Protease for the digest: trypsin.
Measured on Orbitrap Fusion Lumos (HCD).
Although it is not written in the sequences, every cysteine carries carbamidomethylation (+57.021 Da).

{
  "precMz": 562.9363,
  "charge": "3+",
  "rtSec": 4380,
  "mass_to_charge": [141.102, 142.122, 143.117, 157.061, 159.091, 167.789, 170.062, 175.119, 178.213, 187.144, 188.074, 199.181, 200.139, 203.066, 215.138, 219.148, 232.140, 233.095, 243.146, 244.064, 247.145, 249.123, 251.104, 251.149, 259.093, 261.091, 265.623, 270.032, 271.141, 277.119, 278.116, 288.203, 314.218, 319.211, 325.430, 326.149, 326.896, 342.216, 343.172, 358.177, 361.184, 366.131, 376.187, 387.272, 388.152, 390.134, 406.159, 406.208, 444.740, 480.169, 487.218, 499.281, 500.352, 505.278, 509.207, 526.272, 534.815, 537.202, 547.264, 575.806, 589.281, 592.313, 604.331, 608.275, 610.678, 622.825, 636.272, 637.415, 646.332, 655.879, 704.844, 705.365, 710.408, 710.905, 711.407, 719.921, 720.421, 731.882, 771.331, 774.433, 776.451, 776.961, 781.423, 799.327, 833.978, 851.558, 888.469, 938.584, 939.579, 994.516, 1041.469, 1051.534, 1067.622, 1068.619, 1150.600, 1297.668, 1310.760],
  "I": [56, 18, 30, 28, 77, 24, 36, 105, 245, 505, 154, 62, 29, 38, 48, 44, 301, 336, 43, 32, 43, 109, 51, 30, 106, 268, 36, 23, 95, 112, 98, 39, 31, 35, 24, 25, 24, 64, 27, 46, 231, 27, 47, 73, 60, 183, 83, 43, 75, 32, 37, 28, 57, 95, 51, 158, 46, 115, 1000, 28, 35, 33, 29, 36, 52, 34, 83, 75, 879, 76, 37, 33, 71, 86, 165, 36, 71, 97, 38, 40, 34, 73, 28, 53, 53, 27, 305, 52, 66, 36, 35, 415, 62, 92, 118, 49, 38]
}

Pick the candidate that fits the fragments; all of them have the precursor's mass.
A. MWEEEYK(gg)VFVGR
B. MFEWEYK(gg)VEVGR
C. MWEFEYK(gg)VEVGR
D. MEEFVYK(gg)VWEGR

Answer: D (MEEFVYK(gg)VWEGR). For the b and y ions, the match counts are 2 for A, 3 for B, 2 for C and 18 for D.

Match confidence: high
Assigned peaks: 175.119 [y1]; 232.140 [y2]; 361.184 [y3]; 547.264 [y4]; 646.332 [y5]; 888.469 [y6]; 444.740 [y6^2]; 1051.534 [y7]; 526.272 [y7^2]; 1150.600 [y8]; 575.806 [y8^2]; 1297.668 [y9]; 261.091 [b2]; 390.134 [b3]; 537.202 [b4]; 636.272 [b5]; 799.327 [b6]; 1041.469 [b7]; 343.172 [y3-18]; 265.623 [y4-17^2]; 233.095 [a2]; 509.207 [a4]; 608.275 [a5]; 219.148 [FV-28 internal]; 247.145 [FV internal]; 249.123 [EF-28 internal]; 259.093 [EE internal]; 277.119 [EF internal]; 314.218 [K(gg)V-28 internal]; 342.216 [K(gg)V internal]; 358.177 [EFV-18 internal]; 376.187 [EFV internal]; 388.152 [EEF-18 internal]; 406.159 [EEF internal]; 406.208 [YK(gg) internal]; 505.278 [VYK(gg) internal]; 159.091 [imm(W)]